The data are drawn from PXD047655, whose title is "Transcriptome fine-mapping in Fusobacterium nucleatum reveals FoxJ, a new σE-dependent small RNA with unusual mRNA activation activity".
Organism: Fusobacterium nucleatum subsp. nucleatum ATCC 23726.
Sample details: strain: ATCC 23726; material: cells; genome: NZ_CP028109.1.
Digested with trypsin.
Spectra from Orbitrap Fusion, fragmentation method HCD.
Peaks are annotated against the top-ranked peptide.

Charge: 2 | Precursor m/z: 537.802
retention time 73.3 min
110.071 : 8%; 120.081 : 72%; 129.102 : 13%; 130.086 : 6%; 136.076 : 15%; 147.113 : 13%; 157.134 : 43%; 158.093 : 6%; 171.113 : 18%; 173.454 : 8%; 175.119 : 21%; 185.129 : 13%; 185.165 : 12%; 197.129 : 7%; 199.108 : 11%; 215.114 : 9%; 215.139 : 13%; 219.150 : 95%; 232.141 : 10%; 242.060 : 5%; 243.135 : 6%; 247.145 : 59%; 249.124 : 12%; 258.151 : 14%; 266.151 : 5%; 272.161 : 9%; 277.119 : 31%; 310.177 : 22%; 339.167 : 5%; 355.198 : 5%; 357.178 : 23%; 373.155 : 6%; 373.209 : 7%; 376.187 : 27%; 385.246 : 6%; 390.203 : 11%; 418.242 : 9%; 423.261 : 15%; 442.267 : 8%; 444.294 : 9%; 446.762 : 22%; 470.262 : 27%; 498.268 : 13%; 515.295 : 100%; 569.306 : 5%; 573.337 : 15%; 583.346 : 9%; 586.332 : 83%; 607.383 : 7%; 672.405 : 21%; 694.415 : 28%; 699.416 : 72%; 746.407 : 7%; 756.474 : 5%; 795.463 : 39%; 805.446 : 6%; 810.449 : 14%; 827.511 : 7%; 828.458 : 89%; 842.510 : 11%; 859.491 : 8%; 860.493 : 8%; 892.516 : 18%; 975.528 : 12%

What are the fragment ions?
y1 +R 175.119, y2 +G 232.141, y4 +SV 418.242, y5 +P 515.295, y5 2+ 258.151, y6 +A 586.332, y7 +I 699.416, y8 +E 828.458, y9 +F 975.528, b2 +VF 247.145, b3 +E 376.187, y1-NH3 158.093, y2-NH3 215.114, y5-NH3 498.268, y6-NH3 569.306, y8-H2O 810.449, a2 219.150, int. IA-CO 157.134, int. IA 185.129, int. EI-CO 215.139, int. EI 243.135, int. FE-CO 249.124, int. FE 277.119, int. APSV 355.198, int. FEI 390.203, immonium F 120.081

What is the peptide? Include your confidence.
VFEIAPSVGR, high

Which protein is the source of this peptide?
Ribonuclease J (rnj, D5RD58), residues 315 to 324.